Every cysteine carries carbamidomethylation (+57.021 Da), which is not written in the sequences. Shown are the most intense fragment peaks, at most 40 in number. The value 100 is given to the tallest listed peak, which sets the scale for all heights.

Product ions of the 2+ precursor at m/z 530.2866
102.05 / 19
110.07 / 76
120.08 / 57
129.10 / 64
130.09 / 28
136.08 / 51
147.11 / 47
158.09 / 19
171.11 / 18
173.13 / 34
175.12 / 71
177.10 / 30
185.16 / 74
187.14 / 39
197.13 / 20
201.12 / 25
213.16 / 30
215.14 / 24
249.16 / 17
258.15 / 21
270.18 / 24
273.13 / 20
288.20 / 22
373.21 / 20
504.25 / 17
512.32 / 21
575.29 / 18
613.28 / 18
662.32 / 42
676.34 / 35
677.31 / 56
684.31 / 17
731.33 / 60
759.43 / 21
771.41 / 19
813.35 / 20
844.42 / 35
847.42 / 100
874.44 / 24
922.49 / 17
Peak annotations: y1 at 147.11; y6 at 677.31; y8 at 847.42; b2 at 213.16; b3 at 270.18; y1-H2O at 129.10; y1-NH3 at 130.09; y2-NH3 at 258.15; a2 at 185.16; immonium E at 102.05
Peptide matches:
  VLGISADEQK [90%]
Theoretical neutral mass: 1058.5608 Da
Backbone bonds with an ion: 4 of 9
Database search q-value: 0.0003
Protein match: Unconventional myosin-XVIIIa (MYO18A, A0A6J2FKS6)
Protein positions: 663-672
Taxon: Zalophus californianus

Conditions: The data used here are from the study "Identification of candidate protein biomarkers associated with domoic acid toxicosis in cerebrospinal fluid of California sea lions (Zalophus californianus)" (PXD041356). organism=Zalophus californianus. Proteomics of cerebrospinal fluid from stranded California sea lions to find candidate biomarkers of domoic acid toxicosis. Animals were grouped as acute toxicosis (n=8), chronic toxicosis (n=19) or no toxicosis (n=13), with 40 post-mortem CSF samples analysed label-free. Recorded for this sample: material: cerebrospinal fluid; setting: stranded animals in rehabilitation, collected post-mortem. Digestion enzyme: trypsin. Spectra were acquired on Orbitrap Fusion Lumos.